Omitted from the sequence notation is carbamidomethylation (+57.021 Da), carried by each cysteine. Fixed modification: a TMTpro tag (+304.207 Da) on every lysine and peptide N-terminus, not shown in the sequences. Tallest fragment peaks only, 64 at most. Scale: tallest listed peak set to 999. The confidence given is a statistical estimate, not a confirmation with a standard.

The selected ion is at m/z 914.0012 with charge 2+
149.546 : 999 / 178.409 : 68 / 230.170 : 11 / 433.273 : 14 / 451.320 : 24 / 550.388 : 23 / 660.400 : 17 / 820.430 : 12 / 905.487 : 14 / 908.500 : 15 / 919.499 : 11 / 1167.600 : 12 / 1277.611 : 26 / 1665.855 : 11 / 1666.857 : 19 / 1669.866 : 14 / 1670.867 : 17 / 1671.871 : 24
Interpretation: QNLCVNEDVK, probability 0.90
Modifications: only the fixed ones
Calculated mass: 1825.9853 Da
Cleavages seen: 6 of 9
Organism: Homo sapiens
Order not fixed by the main ion series: N2-L3, N6-D8
Assignments: 451.320 -> y1, 550.388 -> y2, 908.500 -> y5, 1167.600 -> y7, 433.273 -> b1, 660.400 -> b3, 820.430 -> b4, 919.499 -> b5, 1277.611 -> b8, 905.487 -> precursor-NH3^2

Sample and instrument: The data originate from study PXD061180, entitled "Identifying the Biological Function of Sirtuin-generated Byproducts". Sample source (organism): Homo sapiens. Sample details: strain: HCT116; material: cell lysate; extract: soluble fraction after 48-58 °C heat gradient; multiplexed treatments: water control, O-acetyl-ADP-ribose, ADP-ribose, nicotinamide, NAD, AMP (1 mM each). The protease here was trypsin. The measurements used Orbitrap Fusion Lumos as the mass spectrometer and HCD for fragmentation.